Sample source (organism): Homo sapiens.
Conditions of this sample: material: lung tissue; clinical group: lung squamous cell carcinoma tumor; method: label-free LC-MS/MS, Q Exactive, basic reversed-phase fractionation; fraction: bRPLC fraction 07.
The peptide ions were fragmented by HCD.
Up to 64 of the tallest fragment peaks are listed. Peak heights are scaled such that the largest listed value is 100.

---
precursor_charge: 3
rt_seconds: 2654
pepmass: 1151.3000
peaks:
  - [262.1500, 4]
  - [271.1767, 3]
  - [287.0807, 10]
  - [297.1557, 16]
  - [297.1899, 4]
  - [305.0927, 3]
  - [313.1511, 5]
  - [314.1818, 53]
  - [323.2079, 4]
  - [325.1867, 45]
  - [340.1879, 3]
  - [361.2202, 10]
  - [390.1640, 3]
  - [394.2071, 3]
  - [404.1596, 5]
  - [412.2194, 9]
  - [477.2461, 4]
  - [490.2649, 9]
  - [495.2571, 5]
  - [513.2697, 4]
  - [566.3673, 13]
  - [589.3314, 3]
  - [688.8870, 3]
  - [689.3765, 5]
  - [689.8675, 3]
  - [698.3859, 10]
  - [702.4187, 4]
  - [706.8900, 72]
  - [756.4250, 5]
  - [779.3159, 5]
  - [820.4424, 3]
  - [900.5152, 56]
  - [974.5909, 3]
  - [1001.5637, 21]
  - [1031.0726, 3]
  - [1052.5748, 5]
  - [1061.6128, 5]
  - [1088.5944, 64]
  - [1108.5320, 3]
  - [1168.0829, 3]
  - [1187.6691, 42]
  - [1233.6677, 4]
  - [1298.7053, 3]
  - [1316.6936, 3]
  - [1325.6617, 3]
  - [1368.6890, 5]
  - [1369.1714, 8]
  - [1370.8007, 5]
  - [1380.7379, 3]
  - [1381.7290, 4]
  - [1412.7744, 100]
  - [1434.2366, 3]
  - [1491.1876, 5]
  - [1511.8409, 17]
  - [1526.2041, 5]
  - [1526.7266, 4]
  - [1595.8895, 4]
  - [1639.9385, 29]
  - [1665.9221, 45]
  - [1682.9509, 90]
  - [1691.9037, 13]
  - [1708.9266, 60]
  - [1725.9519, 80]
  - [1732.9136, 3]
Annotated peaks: y2 at 262.1500, y3 at 361.2202, y4 at 490.2649, y5 at 589.3314, y6 at 702.4187, y8 at 900.5152, y9 at 1001.5637, y10 at 1088.5944, y11 at 1187.6691, y13 at 1412.7744, y13++ at 706.8900, y14 at 1511.8409, y14++ at 756.4250, y15 at 1639.9385, b5++ at 313.1511, b28++ at 1595.8895, y12-NH3 at 1298.7053, y13-NH3++ at 698.3859, int(VPQ) at 325.1867, int(PQVS) at 412.2194, int(PQVST) at 513.2697
Sequence: GEYKFQN[+0.9840]ALLVRYTKKVPQVSTPTLVEVSR [55%] / GEYKFQ[+0.9840]NALLVRYTKKVPQVSTPTLVEVSR [25%] / GEYKFQNALLVRYTKKVPQVSTPTLVEVSR picked at isotope +1 [10%]
Source protein: Albumin (ALB, P02768)
Position in protein: 423-452
Measured neutral mass: 3450.878 Da